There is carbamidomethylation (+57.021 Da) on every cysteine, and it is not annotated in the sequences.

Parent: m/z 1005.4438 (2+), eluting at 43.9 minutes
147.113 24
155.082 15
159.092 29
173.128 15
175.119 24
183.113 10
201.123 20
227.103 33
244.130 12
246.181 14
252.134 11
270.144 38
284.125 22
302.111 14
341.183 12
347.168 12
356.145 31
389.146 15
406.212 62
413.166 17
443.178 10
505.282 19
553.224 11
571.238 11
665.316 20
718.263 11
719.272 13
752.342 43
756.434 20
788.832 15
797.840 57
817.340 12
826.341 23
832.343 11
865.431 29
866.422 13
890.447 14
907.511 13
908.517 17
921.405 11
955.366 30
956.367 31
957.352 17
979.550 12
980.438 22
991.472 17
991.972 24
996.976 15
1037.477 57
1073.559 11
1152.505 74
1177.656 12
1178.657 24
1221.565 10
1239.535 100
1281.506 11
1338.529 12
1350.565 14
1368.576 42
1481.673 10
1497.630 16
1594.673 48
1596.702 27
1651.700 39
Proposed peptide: VTSAGPEESDGDLSCVCVK (near certain, 99%)
PTMs: only the fixed ones; Precursor error: +0.6 ppm; Explained intensity: 63%; Backbone bonds with an ion: 15 of 18; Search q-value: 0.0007; Protein: Platelet factor 4 (Pf4, Q9Z126); Species: Mus musculus; Specificity: one end was not made by the enzyme
Ion assignments:
1239.535	y11
1152.505	y10
406.212	y3
1037.477	y9
797.840	y14²⁺
1594.673	y14
752.342	y6
1368.576	y12
1651.700	y15
270.144	b3-H2O
227.103	PE internal
356.145	PEE internal
865.431	y7
147.113	y1
826.341	y15²⁺
284.125	GPE internal
201.123	b2
665.316	y5
505.282	y4
413.166	GPEE internal
1497.630	y13
173.128	a2
155.082	GP internal
788.832	y14-H2O²⁺
246.181	y2
1350.565	y12-H2O
817.340	y15-H2O²⁺
341.183	b4-H2O
183.113	b2-H2O
443.178	PEES internal

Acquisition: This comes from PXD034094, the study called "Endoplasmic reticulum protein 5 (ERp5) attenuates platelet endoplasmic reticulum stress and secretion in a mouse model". The sample analysed here came from Mus musculus. Washed mouse platelets stimulated with thrombin (0.5 U/ml, 5 min); releasate and pellet lysed in SDC, reduced, alkylated, trypsin-digested, StageTip cleanup; nanoLC C18 50 cm, 70 min gradient, Orbitrap DDA top-20 HCD. Conditions of this sample: genotype: wild type; material: platelet releasate; treatment: thrombin 0.5 U/ml; time: 5 min; sex: male. Digestion: trypsin. The spectra come from Q Exactive HF, and fragmentation was by HCD.